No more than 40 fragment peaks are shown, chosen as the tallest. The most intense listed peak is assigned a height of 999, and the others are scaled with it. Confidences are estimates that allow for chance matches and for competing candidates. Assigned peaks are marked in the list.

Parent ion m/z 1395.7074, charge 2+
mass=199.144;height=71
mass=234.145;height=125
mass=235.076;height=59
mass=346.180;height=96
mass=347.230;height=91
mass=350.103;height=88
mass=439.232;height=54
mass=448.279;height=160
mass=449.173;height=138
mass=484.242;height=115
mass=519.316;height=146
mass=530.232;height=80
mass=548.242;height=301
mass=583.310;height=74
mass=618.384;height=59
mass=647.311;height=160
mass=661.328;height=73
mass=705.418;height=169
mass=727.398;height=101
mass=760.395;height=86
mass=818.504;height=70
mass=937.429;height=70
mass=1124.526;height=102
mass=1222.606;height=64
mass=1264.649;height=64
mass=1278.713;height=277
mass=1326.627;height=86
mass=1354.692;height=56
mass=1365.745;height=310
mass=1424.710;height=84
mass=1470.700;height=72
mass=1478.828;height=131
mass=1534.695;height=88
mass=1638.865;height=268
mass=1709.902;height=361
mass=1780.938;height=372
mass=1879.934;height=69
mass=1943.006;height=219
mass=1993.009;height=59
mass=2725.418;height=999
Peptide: not identified
Precursor neutral mass: 2789.400 Da

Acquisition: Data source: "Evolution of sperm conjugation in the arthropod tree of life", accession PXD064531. Sample conditions: organism: Cuerna striata; material: spermatostyles (pooled from several males); extract: SDS-PAGE gel slice, in-gel tryptic digest; fraction: gel slice 3. Protein digestion was performed with trypsin. Mass spectrometer used: Orbitrap Fusion Lumos.